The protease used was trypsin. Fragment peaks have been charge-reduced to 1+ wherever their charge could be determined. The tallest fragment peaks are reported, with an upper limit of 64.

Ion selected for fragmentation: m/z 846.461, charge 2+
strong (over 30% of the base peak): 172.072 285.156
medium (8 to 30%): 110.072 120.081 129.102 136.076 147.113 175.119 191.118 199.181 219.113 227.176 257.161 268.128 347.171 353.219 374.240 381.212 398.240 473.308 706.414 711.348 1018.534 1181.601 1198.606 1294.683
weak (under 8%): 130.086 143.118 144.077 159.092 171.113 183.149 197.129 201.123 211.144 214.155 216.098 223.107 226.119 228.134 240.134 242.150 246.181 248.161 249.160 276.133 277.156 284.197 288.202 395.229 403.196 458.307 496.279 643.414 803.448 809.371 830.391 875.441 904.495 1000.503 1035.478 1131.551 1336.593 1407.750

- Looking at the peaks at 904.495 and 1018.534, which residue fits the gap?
  gap=114.039; residue=asparagine (N); residue mass=114.043

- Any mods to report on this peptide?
  Yes, record carbamidomethylation on C9.

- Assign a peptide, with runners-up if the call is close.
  {"NGLLLYNTC[+57.0215]GLVGAVK": "99%"}

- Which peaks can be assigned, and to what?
    129.102 y(1)-H2O
  130.086 y(1)-NH3
  136.076 Y immonium
  143.118 internal-GL-CO
  144.077 a(2)
  147.113 y(1)
  171.113 internal-GL
  172.072 b(2)
  199.181 internal-LL-CO
  216.098 internal-NT
  227.176 internal-LL
  228.134 internal-VGA
  246.181 y(2)
  249.160 internal-LY-CO
  257.161 a(3)
  268.128 b(3)-NH3
  277.156 internal-LY
  284.197 internal-GLL
  285.156 b(3)
  374.240 y(4)
  381.212 b(4)-NH3
  398.240 b(4)
  473.308 y(5)
  643.414 y(7)
  803.448 y(8)
  904.495 y(9)
  1018.534 y(10)
  1181.601 y(11)
  1294.683 y(12)

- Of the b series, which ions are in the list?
  b2, b3 and b4.

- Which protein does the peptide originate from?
  Rab3 GTPase-activating protein regulatory subunit isoform X1 (LOC118281585, A0A9R0EU52, Spodoptera frugiperda), residues 427 to 442 (shared; other genes: 1).

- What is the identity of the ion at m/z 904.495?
  The ion y(9) gives the peak at m/z 904.495; it corresponds to the last 9 residues (TCGLVGAVK), charge 1+.